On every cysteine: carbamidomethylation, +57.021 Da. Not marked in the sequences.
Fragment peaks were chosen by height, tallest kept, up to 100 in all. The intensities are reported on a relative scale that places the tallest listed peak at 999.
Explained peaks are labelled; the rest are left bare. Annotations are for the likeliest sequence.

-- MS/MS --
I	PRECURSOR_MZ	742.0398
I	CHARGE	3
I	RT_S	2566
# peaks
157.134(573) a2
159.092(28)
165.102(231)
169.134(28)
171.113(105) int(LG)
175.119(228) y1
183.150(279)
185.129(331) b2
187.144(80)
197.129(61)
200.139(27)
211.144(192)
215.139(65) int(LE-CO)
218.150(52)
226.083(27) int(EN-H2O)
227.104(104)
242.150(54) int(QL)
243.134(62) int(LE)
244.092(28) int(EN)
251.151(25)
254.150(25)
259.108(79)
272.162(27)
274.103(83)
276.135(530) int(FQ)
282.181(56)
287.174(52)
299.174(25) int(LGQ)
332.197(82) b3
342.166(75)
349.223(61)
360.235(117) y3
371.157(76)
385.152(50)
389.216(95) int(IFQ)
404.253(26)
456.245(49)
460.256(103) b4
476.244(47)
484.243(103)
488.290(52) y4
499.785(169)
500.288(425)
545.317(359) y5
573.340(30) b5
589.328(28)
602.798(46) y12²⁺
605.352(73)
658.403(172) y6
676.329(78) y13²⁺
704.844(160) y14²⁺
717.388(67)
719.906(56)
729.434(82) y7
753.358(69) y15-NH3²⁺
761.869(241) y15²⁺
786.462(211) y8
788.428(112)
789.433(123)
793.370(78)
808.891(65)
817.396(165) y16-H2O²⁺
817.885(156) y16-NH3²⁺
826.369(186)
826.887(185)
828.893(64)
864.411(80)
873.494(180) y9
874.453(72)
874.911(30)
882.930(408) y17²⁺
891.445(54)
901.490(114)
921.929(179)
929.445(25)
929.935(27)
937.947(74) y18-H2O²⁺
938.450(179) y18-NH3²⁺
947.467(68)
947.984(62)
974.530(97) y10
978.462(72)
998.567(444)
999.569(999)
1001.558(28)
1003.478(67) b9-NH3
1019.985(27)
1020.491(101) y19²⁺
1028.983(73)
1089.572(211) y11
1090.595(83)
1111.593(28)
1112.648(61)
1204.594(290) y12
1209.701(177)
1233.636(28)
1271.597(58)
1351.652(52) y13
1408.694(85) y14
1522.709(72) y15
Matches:
#1 AIFQLENGFDS(+27.99)TSGALGQGKR | 80%
#2 AIFQLENGFDST(+27.99)SGALGQGKR | 5%
Same sequence; the site is what is uncertain.
Neutral mass: 2223.098 Da

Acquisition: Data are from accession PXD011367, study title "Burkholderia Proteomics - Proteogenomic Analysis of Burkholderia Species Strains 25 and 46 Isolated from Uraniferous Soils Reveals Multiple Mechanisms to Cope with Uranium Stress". Organism: Burkholderia sp. H5.7(2011). Conditions of this sample: strain: SRS-46; genome: SAMN08567954; material: cells; treatment: untreated (no uranium); dose: 0 µM uranium; time: 1 day; medium: 4 M medium with 0.04% yeast extract. Proteins were digested with trypsin. Data acquired on Q Exactive.